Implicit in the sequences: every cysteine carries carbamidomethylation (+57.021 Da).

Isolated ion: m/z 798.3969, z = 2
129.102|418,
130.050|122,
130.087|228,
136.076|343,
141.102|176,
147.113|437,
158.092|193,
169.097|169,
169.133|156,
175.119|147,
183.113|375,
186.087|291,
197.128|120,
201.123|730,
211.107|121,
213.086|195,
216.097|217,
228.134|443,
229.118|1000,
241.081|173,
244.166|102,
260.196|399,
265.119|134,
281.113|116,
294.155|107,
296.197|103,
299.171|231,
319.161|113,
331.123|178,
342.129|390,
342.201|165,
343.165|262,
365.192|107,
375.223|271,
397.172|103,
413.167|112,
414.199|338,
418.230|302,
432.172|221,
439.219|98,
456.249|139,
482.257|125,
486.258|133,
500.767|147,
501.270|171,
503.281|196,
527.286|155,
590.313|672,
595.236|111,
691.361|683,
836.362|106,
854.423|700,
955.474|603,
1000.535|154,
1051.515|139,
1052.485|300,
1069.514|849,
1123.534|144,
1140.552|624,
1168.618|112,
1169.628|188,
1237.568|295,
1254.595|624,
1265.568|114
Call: LDINANTYTSQDLK (prob. 0.99)
Chemical formula: C68H110N18O26
Calculated monoisotopic mass: 1594.7839 Da
Backbone bonds with an ion: 12 of 13
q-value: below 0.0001
Measured neutral mass: 1594.779 Da
Order not shown by the fragments: L1-D2
Peak identities: 129.102 y1-H2O, 130.087 y1-NH3, 136.076 imm Y, 147.113 y1, 158.092 internal NA-CO, 186.087 internal NA, 201.123 a2, 211.107 b2-H2O, 216.097 internal NT, 228.134 internal IN, 229.118 b2, 260.196 y2, 265.119 internal TY, 299.171 internal INA, 331.123 internal SQD, 342.201 b3, 375.223 y3, 414.199 internal DINA, 432.172 internal TSQD, 439.219 b4-NH3, 456.249 b4, 486.258 y4-NH3, 503.281 y4, 527.286 b5, 590.313 y5, 691.361 y6, 854.423 y7, 955.474 y8, 1052.485 y9-NH3, 1069.514 y9, 1123.534 y10-NH3, 1140.552 y10, 1237.568 y11-NH3, 1254.595 y11

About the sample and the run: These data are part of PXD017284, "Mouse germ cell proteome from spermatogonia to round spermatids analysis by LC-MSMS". Sample: Mus musculus. Recorded for this sample: material: male germ cells; time: round spermatids; fraction: fraction 1. Cleavage enzyme: trypsin. Which instrument and fragmentation? Q Exactive HF and HCD.